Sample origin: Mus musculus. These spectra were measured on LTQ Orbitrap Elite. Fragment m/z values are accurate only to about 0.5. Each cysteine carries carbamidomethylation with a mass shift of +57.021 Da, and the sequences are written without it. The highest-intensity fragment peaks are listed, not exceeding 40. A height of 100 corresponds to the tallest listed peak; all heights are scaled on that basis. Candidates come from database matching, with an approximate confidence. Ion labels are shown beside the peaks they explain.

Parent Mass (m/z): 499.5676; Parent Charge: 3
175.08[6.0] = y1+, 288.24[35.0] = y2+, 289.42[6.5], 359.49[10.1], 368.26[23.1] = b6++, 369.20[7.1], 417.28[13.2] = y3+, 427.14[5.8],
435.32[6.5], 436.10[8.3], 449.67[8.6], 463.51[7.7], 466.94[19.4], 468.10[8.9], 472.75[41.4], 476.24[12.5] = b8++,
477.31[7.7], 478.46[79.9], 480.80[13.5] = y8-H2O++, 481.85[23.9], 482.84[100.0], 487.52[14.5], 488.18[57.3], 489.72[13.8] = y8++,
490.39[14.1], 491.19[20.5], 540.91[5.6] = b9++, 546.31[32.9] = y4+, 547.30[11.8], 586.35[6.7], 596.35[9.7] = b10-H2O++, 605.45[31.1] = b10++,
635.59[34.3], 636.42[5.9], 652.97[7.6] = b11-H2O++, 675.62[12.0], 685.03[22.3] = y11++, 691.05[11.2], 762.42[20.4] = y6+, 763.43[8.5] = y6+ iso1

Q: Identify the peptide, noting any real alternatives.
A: KM(+15.99)KDTDSEEEIR
Estimated confidence: 0.90